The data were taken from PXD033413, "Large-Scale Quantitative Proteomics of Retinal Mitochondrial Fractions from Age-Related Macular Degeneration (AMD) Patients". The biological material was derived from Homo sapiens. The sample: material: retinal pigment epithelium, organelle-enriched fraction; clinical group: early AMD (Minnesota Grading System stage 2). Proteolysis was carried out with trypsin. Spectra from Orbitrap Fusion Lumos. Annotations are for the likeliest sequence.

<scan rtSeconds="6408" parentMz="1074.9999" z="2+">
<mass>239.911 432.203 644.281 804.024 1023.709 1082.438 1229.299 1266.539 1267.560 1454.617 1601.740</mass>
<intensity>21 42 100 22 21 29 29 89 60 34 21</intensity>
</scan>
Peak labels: 432.20 = y3 +C[Carbamidomethyl]PR | 644.28 = y5 +PD | 1266.54 = y11 | 1454.62 = y13 +ST
Best candidate: LSSLFFSTPSPPEDPDC[Carbamidomethyl]PR
Match probability: 90%
Not ruled out: none in contention
Mods: carbamidomethylation on C17
Molecular formula: C95H141N23O32S
Calculated monoisotopic mass: 2147.9834 Da
Intensity explained: 57%
Backbone bonds with an ion: 4 of 18
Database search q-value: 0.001
From protein: Tumor protein p53-inducible nuclear protein 2 (TP53INP2, Q8IXH6)
Organism: Homo sapiens
Measured neutral mass: 2147.985 Da
Residues the ladder does not order: L1-F6, S7-T8, P9-D14, P15-D16, C17-R19